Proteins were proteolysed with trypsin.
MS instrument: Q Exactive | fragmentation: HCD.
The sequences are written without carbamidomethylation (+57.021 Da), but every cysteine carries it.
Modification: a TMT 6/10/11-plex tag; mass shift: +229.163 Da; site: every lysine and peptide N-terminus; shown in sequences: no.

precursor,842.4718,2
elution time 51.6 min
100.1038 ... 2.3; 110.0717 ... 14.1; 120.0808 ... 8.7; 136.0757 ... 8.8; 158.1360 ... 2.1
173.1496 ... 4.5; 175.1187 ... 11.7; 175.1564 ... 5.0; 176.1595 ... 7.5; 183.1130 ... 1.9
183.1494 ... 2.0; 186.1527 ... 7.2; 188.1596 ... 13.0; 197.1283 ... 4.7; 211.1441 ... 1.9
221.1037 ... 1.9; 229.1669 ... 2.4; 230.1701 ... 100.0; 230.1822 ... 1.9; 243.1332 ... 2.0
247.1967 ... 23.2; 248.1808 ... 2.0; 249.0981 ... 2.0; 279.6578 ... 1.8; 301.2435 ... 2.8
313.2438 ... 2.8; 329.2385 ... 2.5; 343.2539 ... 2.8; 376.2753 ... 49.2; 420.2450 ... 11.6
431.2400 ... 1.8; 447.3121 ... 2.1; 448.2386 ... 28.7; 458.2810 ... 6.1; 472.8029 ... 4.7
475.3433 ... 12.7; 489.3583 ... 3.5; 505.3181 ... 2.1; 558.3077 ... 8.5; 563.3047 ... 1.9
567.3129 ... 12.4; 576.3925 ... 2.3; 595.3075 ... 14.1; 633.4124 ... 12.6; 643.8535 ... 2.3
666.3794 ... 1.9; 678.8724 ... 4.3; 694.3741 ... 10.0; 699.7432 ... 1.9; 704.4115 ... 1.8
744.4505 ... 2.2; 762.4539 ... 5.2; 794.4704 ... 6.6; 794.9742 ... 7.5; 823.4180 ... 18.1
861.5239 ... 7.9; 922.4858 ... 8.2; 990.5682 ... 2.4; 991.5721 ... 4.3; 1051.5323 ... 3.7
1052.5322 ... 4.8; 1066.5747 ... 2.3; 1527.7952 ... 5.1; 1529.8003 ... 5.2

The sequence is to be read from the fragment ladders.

In neutral form, the 2+ precursor at m/z 842.4718 has a mass of 1682.929 Da.

Beginning at water plus a proton (19.018), read the y ions from the C-terminus:
y1 376.2753: +357.2575 = K(+229.16)
y2 475.3433: +99.0680 = V
y3 576.3925: +101.0492 = T
y4 633.4124: +57.0199 = G
y5 762.4539: +129.0415 = E
y6 861.5239: +99.0700 = V
y7 990.5682: +129.0443 = E
From: last y ion; to: whole peptide (MH+); difference: 693.37 = an unresolved gap

With a proton (1.007) as the starting point, the b ladder from the N-terminus reads:
b ion 448.2386: +447.2313 = a gap that fits A + M(+15.99), or M + S, after taking off the terminal +229.16 (order open)
b ion 595.3075: +147.0689 = F
b ion 694.3741: +99.0666 = V
b ion 823.4180: +129.0439 = E
b ion 922.4858: +99.0678 = V
b ion 1051.5323: +129.0465 = E

Together the steps give <gap 447.2313>FVEVEGTVK, with each open stretch written as its mass.

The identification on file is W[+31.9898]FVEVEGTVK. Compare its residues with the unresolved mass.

447.2313 = [+229.1629]-W[+31.9898] (calculated 447.232)
Peptide mass: 1682.929 Da (calculated).

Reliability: highly likely, 90%
Peak annotations: 376.2753 (y1 +K), 475.3433 (y2 +V), 576.3925 (y3 +T), 633.4124 (y4 +G), 762.4539 (y5 +E), 861.5239 (y6 +V), 990.5682 (y7 +E), 448.2386 (b1 +W[+31.9898]), 595.3075 (b2 +F), 694.3741 (b3 +V), 823.4180 (b4 +E), 922.4858 (b5 +V), 1051.5323 (b6 +E), 744.4505 (y5-H2O), 420.2450 (a1), 567.3129 (a2), 666.3794 (a3), 120.0808 (immonium F), 230.1701 (intact tag), 1052.5322 (b6 isotope)